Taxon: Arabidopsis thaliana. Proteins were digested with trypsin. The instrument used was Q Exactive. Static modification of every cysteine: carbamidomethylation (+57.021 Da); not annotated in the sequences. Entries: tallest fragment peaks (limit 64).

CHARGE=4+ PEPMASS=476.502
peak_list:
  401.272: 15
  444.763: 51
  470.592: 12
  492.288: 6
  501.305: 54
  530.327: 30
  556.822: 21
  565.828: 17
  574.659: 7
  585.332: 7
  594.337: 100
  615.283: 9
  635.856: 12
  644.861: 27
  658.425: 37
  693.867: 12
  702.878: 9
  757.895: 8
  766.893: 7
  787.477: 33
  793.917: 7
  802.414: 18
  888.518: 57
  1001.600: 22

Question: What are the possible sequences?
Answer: NGKAEDTGELTEKEIIR - near certain, 99%

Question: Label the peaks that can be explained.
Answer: 530.327 (y4), 658.425 (y5), 787.477 (y6), 888.518 (y7), 444.763 (y7²⁺), 1001.600 (y8), 501.305 (y8²⁺), 565.828 (y9²⁺), 594.337 (y10²⁺), 644.861 (y11²⁺), 766.893 (y13²⁺), 802.414 (y14²⁺), 615.283 (b6), 556.822 (y9-H2O²⁺), 585.332 (y10-H2O²⁺), 635.856 (y11-H2O²⁺), 693.867 (y12-NH3²⁺), 757.895 (y13-H2O²⁺)